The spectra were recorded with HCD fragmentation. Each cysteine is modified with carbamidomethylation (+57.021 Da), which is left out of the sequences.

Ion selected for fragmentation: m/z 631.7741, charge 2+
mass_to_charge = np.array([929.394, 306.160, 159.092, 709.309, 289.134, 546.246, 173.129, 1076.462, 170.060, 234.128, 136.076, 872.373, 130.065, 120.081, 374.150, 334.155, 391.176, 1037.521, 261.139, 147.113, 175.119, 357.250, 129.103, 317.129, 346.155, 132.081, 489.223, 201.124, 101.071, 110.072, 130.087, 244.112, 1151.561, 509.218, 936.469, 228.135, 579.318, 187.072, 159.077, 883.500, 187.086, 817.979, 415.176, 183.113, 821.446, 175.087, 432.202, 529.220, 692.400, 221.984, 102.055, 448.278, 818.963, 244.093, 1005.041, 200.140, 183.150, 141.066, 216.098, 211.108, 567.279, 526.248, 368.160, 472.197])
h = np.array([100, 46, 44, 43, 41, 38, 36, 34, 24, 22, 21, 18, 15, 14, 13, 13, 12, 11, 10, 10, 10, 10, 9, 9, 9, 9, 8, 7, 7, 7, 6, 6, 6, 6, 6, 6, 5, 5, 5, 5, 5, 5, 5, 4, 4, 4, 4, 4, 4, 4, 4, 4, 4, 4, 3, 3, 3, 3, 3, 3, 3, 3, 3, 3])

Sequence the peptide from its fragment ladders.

Precursor m/z 631.7741 at 2+ works out to 1261.534 Da neutral mass.

The y series is read from the C-terminus and starts from water plus a proton (19.018):
y1 175.119: +156.101 = R
y3 432.202: +257.083 = possibly C(+57.02) + P, or E + Q
y4 489.223: +57.021 = G
y5 546.246: +57.023 = G
y6 709.309: +163.063 = Y
y7 872.373: +163.064 = Y
y8 929.394: +57.021 = G
y9 1076.462: +147.068 = F
What is left from the last y ion to MH+: 186.08 = W

With a proton (1.007) as the starting point, the b ladder from the N-terminus reads:
b2 334.155: +333.148 = possibly F + W
b3 391.176: +57.021 = G

Partial sequence: WFGYYGG[257.083]R.

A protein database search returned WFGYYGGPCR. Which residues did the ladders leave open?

257.083 Da is PC[Carbamidomethyl], whose residues add up to 257.083.
Calculated mass 1261.534 Da; observed 1261.534 Da.

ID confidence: 0.99
Peak labels:
mz,ion
120.081,imm(F)
136.076,imm(Y)
159.092,imm(W)
175.119,y1
306.160,a2
334.155,b2
368.160,internal-FGY
391.176,b3
415.176,y3-NH3
432.202,y3
472.197,y4-NH3
489.223,y4
529.220,y5-NH3
546.246,y5
709.309,y6
872.373,y7
929.394,y8
1076.462,y9